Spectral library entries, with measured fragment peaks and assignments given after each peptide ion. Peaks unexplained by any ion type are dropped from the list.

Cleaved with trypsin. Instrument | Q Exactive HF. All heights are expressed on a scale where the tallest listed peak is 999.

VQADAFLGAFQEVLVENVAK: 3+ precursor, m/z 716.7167
101.071 ... 97 [immonium Q]; 102.055 ... 50 [immonium E]; 120.081 ... 999 [immonium F]; 129.102 ... 122 [y_1-H2O+]; 130.087 ... 55 [y_1-NH3+]; 147.113 ... 98 [y_1+]; 171.113 ... 57 [internal LG]; 185.164 ... 77 [internal VL-CO];
191.118 ... 59 [internal AF-CO]; 201.123 ... 85 [y_2-NH3+]; 211.107 ... 55 [b_2-NH3+]; 213.159 ... 84 [internal VL]; 218.150 ... 113 [y_2+]; 219.113 ... 67 [internal AF]; 228.134 ... 183 [b_2+]; 229.116 ... 71 [internal EV];
242.150 ... 53 [internal LGA]; 244.091 ... 49 [internal EN]; 258.108 ... 126 [internal QE]; 276.134 ... 171 [internal FQ]; 317.217 ... 55 [y_3+]; 342.203 ... 50 [internal EVL]; 343.161 ... 79 [internal VEN]; 357.176 ... 62 [internal QEV];
405.175 ... 99 [internal FQE]; 414.196 ... 45 [b_4+]; 431.261 ... 132 [y_4+]; 560.303 ... 209 [y_5+]; 632.304 ... 95 [b_6+]; 659.372 ... 278 [y_6+]; 745.386 ... 47 [b_7+]; 772.455 ... 293 [y_7+];
802.409 ... 93 [b_8+]; 871.528 ... 150 [y_8+]; 873.446 ... 101 [b_9+]; 1000.569 ... 149 [y_9+]; 1128.629 ... 57 [y_10+]
Reliability: 99%

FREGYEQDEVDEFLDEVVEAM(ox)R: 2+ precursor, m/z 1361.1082
112.087 ... 15 [immonium R-NH3]; 120.081 ... 37 [immonium F]; 136.076 ... 24 [immonium Y]; 158.092 ... 18 [y_1-NH3+]; 175.119 ... 128 [y_1+]; 258.156 ... 13 [y_2-CH4SO+]; 287.150 ... 41 [b_2-NH3+]; 304.177 ... 32 [b_2+];
305.128 ... 15 [y_2-NH3+]; 329.193 ... 85 [y_3-CH4SO+]; 376.163 ... 16 [y_3-NH3+]; 393.191 ... 60 [y_3+]; 405.228 ... 12 [a_3+]; 433.220 ... 36 [b_3+]; 458.236 ... 21 [y_4-CH4SO+]; 522.234 ... 14 [y_4+];
557.306 ... 20 [y_5-CH4SO+]; 621.302 ... 13 [y_5+]; 625.311 ... 12 [a_5+]; 653.300 ... 10 [b_5+]; 656.373 ... 35 [y_6-CH4SO+]; 720.374 ... 19 [y_6+]; 754.349 ... 10 [a_6+]; 782.346 ... 52 [b_6+];
785.416 ... 137 [y_7-CH4SO+]; 849.414 ... 72 [y_7+]; 900.445 ... 13 [y_8-CH4SO+]; 910.406 ... 15 [b_7+]; 1025.433 ... 138 [b_8+]; 1154.471 ... 23 [b_9+]; 1160.591 ... 21 [y_10-CH4SO+]; 1224.601 ... 12 [y_10+];
1253.546 ... 13 [b_10+]; 1289.640 ... 79 [y_11-CH4SO+]; 1329.098 ... 999 [p-CH4SO++]; 1352.099 ... 33 [p-H2O++]; 1368.572 ... 116 [b_11+]; 1404.668 ... 10 [y_12-CH4SO+]; 1497.616 ... 21 [b_12+]; 1503.735 ... 11 [y_13-CH4SO+];
1632.775 ... 40 [y_14-CH4SO+]; 1696.790 ... 15 [y_14+]; 1872.805 ... 54 [b_15+]
Reliability: 99%